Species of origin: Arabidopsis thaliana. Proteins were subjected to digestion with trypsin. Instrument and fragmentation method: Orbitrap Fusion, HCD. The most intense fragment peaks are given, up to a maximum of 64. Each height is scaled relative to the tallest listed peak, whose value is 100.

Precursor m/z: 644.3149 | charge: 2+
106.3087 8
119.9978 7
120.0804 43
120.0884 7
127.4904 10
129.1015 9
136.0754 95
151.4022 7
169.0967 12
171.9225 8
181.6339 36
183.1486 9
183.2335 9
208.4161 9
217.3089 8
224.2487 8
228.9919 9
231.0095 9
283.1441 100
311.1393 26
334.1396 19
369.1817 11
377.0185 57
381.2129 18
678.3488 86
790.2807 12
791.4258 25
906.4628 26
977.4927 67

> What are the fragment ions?
y3 (381.2129) | y6 (678.3488) | y7 (791.4258) | y8 (906.4628) | y9 (977.4927) | b2 (311.1393) | y1-H2O (129.1015) | a2 (283.1441) | int. PA (169.0967) | int. FAD (334.1396) | immonium F (120.0804) | immonium Y (136.0754)

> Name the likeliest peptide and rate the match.
YFADIPAEAYK
How sure: 0.99
Alternatives: none close

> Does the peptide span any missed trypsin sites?
No.

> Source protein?
5-methyltetrahydropteroyltriglutamate--homocysteine methyltransferase 1 (MS1, O50008), residues 243 to 253; number of other genes with the same peptide: 4.

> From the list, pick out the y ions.
y3, y6, y7, y8 and y9.